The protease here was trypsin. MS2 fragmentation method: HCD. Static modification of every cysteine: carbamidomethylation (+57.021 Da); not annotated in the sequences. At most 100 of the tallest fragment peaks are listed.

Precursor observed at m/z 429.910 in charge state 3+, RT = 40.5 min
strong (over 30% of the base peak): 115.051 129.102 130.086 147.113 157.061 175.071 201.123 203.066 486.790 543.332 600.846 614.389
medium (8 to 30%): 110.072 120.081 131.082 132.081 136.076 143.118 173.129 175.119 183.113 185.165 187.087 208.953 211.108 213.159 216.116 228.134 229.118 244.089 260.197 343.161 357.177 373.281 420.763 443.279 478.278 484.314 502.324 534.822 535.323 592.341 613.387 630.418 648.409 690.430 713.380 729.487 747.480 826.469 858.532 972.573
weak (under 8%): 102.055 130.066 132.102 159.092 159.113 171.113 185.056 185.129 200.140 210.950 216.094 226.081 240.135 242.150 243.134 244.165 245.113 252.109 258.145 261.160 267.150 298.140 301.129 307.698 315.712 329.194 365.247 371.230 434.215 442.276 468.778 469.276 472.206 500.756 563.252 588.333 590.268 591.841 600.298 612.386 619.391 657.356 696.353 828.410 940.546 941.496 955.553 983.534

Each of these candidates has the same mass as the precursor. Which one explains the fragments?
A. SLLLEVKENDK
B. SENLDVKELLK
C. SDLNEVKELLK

C: SDLNEVKELLK.

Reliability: 0.99
Assignments: 175.071 [a2], 543.332 [y9++], 147.113 [y1], 129.102 [y1-H2O], 201.123 [internal-DL-CO], 486.790 [y8++], 203.066 [b2], 600.846 [y10++], 130.086 [y1-NH3], 729.487 [y6], 630.418 [y5], 228.134 [internal-LN], 858.532 [y7], 613.387 [y5-NH3], 972.573 [y8], 502.324 [y4], 260.197 [y2], 484.314 [y4-H2O], 420.763 [y7-H2O++], 357.177 [internal-LNE], 229.118 [internal-DL], 373.281 [y3], 343.161 [internal-DLN], 535.323 [y9-NH3++ M+1], 478.278 [y8-NH3++], 534.822 [y9-NH3++], 592.341 [y10-H2O++ M+1], 591.841 [y10-H2O++], 472.206 [internal-DLNE], 955.553 [y8-NH3], 365.247 [y6++], 200.140 [internal-LN-CO], 185.056 [b2-H2O], 102.055 [imm E], 258.145 [internal-KE], 371.230 [internal-KEL], 298.140 [b3-H2O], 315.712 [y5++], 243.134 [internal-EL], 240.135 [internal-KE-H2O]